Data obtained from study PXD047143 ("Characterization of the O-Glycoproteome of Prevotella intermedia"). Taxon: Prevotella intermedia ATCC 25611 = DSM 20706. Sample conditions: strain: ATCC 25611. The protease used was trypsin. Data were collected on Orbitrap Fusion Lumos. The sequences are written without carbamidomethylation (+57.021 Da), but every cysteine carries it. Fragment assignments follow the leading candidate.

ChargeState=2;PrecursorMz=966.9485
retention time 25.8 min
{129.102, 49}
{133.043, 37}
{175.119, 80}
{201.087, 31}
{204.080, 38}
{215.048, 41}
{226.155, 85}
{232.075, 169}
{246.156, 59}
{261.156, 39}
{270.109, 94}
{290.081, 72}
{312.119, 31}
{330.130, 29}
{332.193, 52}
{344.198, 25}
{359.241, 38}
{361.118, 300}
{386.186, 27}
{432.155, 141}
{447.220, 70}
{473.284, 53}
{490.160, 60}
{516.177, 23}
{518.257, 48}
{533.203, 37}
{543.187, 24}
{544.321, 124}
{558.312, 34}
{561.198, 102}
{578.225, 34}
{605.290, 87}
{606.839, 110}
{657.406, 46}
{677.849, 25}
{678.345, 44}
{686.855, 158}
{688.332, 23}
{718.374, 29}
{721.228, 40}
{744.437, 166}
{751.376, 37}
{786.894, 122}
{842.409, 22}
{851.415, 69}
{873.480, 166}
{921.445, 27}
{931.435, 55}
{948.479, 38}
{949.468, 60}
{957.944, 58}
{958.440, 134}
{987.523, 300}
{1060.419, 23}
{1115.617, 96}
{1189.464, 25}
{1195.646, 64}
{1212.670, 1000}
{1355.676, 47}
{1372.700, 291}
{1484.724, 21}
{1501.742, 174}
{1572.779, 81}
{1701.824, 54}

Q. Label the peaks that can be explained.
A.
y1 +R	175.12
y2 +A	246.16
y3 +I	359.24
y4 +N	473.28
y5 +A	544.32
y6 +I	657.41
y7 +S	744.44
y8 +E	873.48
y9 +N	987.52
y10 +K	1115.62
y10^2+	558.31
y11 +P	1212.67
y11^2+	606.84
y12 +C	1372.70
y12^2+	686.86
y13 +E	1501.74
y13^2+	751.38
y14 +A	1572.78
y14^2+	786.89
y15 +E	1701.82
y15^2+	851.42
y16^2+ +C	931.44
b2 +AC	232.08
b3 +E	361.12
b4 +A	432.16
b5 +E	561.20
b6 +C	721.23
b9 +PKN	1060.42
b10 +E	1189.46
y11-NH3	1195.65
y12-NH3	1355.68
y12-H2O^2+	677.85
y12-NH3^2+	678.35
y13-NH3	1484.72
y15-H2O^2+	842.41
b5-H2O	543.19
a2	204.08
a5	533.20
p-H2O^2+	957.94
p-NH3^2+	958.44
int. EA	201.09
int. PK	226.16
int. CE	290.08
int. EAE-H2O	312.12
int. EAE	330.13
int. CPK	386.19
int. CEAE	490.16
imm. C(cam)	133.04

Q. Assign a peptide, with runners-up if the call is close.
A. ACEAECPKNESIANIAR
Estimated confidence: firm
Alternative assignments: none in contention

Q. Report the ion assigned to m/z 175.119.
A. m/z 175.119 represents y1, namely the last residue (R), charge 1+.

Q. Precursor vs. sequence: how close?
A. Error -0.3 ppm vs. calculated m/z 966.9487.

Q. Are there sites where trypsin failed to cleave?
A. Yes, 1: after K8.